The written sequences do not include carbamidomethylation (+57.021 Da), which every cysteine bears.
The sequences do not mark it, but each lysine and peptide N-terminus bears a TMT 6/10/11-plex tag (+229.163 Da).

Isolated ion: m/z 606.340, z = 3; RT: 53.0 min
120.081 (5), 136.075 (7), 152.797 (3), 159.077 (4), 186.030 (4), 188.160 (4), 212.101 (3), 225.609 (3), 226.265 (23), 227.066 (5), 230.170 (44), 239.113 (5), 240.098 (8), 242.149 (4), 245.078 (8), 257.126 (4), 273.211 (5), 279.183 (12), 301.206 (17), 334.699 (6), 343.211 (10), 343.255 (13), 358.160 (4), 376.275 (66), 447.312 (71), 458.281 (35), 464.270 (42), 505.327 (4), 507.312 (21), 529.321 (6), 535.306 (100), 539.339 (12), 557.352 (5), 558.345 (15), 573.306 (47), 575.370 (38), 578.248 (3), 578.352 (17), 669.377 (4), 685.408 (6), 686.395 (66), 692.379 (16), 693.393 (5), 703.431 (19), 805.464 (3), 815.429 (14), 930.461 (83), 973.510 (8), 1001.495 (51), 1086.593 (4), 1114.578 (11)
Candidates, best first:
  LN(deam)DLEDALQQAK, probability 0.99
Modified residues: deamidation on N2
Cleavages seen: 11 of 11
Protein match: Keratin, type II cytoskeletal 1 (KRT1, P04264)
Protein positions: 444-455
Organism: Homo sapiens
Assignments:
227.07 → ED-H2O internal
230.17 → cleaved tag
242.15 → LQ internal
245.08 → ED internal
257.13 → QQ internal
343.26 → b1
358.16 → DLE internal
376.28 → y1
447.31 → y2
458.28 → b2
558.35 → y3-NH3
573.31 → b3
575.37 → y3
686.40 → b4
703.43 → y4
815.43 → b5
930.46 → b6
1001.50 → b7
1086.59 → a8
1114.58 → b8

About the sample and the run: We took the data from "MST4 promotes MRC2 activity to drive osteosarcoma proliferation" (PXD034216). The sample originates from Homo sapiens. Recorded for this sample: strain: SaOS-2; material: osteosarcoma cells; tmt mix: MST4 overexpression and empty vector control, three replicates each. Digestion enzyme: trypsin. Fragment spectra were generated by HCD and measured on Orbitrap Fusion.